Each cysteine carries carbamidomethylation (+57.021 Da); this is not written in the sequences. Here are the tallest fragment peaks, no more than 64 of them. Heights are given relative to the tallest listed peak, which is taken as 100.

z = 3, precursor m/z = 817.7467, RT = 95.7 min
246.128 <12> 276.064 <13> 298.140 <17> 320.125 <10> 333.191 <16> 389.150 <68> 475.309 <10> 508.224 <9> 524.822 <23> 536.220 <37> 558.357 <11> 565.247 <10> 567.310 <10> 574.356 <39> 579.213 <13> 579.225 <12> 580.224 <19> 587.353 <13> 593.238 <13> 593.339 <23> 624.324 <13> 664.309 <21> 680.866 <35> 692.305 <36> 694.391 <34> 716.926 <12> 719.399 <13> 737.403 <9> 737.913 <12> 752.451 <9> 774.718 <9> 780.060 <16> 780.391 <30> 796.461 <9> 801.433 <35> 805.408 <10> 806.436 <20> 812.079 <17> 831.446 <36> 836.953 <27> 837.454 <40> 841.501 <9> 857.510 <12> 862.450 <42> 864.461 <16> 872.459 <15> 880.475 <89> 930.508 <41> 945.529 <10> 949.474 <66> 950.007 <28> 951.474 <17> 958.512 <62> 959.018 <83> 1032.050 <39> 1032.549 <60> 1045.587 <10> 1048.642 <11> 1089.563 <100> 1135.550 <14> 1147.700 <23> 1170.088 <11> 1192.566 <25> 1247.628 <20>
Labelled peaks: y3 at 333.191 | y5 at 593.339 | y6 at 694.391 | y7 at 831.446 | y9 at 1045.587 | y11 at 1247.628 | y11²⁺ at 624.324 | y12²⁺ at 680.866 | y13²⁺ at 737.403 | y14²⁺ at 801.433 | y15²⁺ at 836.953 | y16²⁺ at 880.475 | y18²⁺ at 958.512 | y19²⁺ at 1032.050 | y20²⁺ at 1089.563 | y21³⁺ at 780.060 | b3 at 389.150 | b4 at 536.220 | b5 at 593.238 | b6 at 692.305 | y18-NH3²⁺ at 950.007 | a2 at 246.128 | a4 at 508.224 | a5 at 565.247 | a6 at 664.309 | precursor-NH3³⁺ at 812.079 | internal-CD at 276.064 | internal-DFG at 320.125 | y21³⁺ 13C at 780.391 | y15²⁺ 13C at 837.454 | y18²⁺ 13C at 959.018 | y19²⁺ 13C at 1032.549
Likeliest peptide: LCDFGVSAQLIDSTLHTFIGTR, probability 99%
Modified residues: only the fixed ones | Calculated mass: 2450.2264 Da | Precursor error: -3.3 ppm | Share of listed intensity explained: 65% | Bond coverage: 16 of 21 | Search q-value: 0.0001 | Precursor neutral mass: 2450.218 Da
Likely co-fragmented peptide: IKLPLESPVAVIGDASGSMEVAIR [z=3] - y5 at 587.353 | y8 at 862.450 | y9 at 949.474 | b10 at 1048.642 | y12 at 1192.566

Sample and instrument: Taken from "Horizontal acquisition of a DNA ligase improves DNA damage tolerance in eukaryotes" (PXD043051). Source species: Adineta vaga. Proteins were proteolysed with trypsin. Data were collected on timsTOF Pro.